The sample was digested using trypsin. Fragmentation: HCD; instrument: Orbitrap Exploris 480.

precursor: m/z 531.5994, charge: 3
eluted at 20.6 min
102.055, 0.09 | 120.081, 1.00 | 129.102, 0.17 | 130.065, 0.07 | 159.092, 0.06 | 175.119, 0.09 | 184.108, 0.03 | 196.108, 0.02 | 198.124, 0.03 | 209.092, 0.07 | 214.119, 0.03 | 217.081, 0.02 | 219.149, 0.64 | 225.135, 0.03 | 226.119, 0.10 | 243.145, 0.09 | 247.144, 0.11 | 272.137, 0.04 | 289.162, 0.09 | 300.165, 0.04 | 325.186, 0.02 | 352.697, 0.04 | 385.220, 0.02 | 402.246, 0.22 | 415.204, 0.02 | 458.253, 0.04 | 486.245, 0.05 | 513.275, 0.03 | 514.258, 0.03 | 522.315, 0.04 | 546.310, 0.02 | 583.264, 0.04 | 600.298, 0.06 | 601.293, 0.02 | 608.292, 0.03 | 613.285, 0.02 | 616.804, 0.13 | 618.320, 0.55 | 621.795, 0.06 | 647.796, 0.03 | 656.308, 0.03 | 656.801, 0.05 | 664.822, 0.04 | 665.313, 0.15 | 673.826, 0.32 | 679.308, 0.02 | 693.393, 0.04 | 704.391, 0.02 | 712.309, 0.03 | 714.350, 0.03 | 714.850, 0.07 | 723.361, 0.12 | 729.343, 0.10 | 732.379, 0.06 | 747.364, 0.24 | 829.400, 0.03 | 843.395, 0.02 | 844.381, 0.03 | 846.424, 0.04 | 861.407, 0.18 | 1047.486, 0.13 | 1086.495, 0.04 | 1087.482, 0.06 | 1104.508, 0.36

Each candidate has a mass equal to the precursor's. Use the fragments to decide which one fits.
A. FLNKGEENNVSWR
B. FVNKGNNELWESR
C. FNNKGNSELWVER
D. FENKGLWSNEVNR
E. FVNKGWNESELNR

Select E (FVNKGWNESELNR).

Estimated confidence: 99%
Annotated peaks: 102.055 immonium E, 120.081 immonium F, 159.092 immonium W, 175.119 y1, 214.119 VN internal, 217.081 ES internal, 219.149 a2, 243.145 NK internal, 247.144 b2, 272.137 y2-NH3, 289.162 y2, 300.165 NKG internal, 385.220 y3-NH3, 402.246 y3, 415.204 b7-NH3++, 486.245 NKGW internal, 513.275 y4-H2O, 514.258 y4-NH3, 601.293 y5-NH3, 608.292 y10-NH3++, 616.804 y10++, 618.320 y5, 664.822 y11-H2O++, 665.313 y11-NH3++, 673.826 y11++, 704.391 a6, 714.350 y12-H2O++, 714.850 y12-NH3++, 723.361 y12++, 732.379 b6, 747.364 y6, 829.400 b7-NH3, 843.395 y7-H2O, 844.381 y7-NH3, 846.424 b7, 861.407 y7, 1047.486 y8, 1086.495 y9-H2O, 1087.482 y9-NH3, 1104.508 y9